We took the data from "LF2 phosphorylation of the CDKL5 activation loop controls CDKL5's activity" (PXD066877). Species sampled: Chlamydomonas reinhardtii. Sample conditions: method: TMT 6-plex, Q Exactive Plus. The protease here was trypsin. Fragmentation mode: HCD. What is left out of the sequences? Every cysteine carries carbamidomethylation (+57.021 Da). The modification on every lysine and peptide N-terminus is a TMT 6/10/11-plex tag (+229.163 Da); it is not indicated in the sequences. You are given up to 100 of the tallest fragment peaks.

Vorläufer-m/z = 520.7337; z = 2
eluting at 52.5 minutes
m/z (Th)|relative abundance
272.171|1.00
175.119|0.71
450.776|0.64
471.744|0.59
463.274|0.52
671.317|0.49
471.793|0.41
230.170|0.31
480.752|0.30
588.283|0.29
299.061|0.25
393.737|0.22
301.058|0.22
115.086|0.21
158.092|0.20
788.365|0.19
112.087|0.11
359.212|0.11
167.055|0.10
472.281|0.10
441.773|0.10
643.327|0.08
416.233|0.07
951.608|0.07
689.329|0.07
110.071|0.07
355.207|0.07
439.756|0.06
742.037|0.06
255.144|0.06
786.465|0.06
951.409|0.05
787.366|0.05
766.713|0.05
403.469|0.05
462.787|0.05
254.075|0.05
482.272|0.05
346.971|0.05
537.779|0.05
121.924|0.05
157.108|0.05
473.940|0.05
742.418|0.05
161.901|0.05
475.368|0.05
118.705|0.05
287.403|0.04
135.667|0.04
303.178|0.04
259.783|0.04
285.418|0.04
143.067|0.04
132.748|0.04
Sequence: EGGDT[+79.9663]PR (99%)
PTMs: phosphorylation on T5
Precursor mass error: -1.0 ppm
Share of listed intensity explained: 46%
Backbone bonds with an ion: 5 of 6
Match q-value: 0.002
Protein: Uncharacterized protein (CHLRE_06g278212v5, A0A2K3DP61)
Protein positions: 581-587
Taxon: Chlamydomonas reinhardtii
Assignments: 112.087 = immonium R-NH3; 157.108 = y1-H2O; 158.092 = y1-NH3; 175.119 = y1; 230.170 = intact tag; 255.144 = y2-NH3; 272.171 = y2; 355.207 = y3-H3PO4; 359.212 = b1; 416.233 = b2; 471.744 = precursor-H3PO4 2+; 588.283 = b4; 671.317 = b5-H3PO4